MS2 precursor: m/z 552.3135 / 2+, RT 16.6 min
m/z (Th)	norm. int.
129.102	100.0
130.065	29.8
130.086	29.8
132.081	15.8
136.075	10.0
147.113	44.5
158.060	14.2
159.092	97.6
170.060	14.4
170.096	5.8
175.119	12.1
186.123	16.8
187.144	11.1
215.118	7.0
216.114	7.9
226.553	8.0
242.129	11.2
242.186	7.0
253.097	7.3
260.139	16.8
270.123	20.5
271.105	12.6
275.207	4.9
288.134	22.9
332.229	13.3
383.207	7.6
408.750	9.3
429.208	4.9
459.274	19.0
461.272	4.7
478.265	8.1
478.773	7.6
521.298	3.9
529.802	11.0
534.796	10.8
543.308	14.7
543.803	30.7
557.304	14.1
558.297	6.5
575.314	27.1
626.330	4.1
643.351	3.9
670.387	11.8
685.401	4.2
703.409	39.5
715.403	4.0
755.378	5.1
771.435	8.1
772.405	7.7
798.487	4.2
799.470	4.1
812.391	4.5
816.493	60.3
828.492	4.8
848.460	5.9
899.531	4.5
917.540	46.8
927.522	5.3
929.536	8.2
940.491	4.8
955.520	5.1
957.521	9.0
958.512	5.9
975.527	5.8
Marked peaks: 129.10 y1-H2O | 130.09 y1-NH3 | 147.11 y1 | 159.09 W immonium | 186.12 int GK | 242.19 int IK | 260.14 a2 | 270.12 b2-H2O | 275.21 y2 | 288.13 b2 | 332.23 y3 | 383.21 b3-H2O | 408.75 y7^2 | 429.21 int KNEG | 459.27 y8^2 | 461.27 y4 | 543.31 precursor-H2O^2 | 543.80 precursor-NH3^2 | 557.30 y5-H2O | 575.31 y5 | 626.33 b5-NH3 | 643.35 b5 | 685.40 y6-H2O | 703.41 y6 | 755.38 b6-NH3 | 772.41 b6 | 798.49 y7-H2O | 799.47 y7-NH3 | 812.39 b7-NH3 | 816.49 y7 | 899.53 y8-H2O | 917.54 y8 | 940.49 b8-NH3 | 957.52 b8
Proposed peptides:
1) WTIKNEGKK [confident, 99%]
Modifications: none
Precursor error: -0.9 ppm
Bonds covered: 8 of 8
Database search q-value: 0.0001
Organism: Fervidobacterium pennivorans
Observed mass: 1102.612 Da

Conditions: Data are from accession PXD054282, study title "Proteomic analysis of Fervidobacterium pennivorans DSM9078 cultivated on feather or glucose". Sample organism: Fervidobacterium pennivorans DSM 9078. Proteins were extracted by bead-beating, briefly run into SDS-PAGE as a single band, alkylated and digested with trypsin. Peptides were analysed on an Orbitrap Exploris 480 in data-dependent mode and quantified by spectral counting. Experimental condition: strain: DSM 9078; genome: CP003260. Proteins were proteolysed with trypsin. Analysis was carried out on Orbitrap Exploris 480.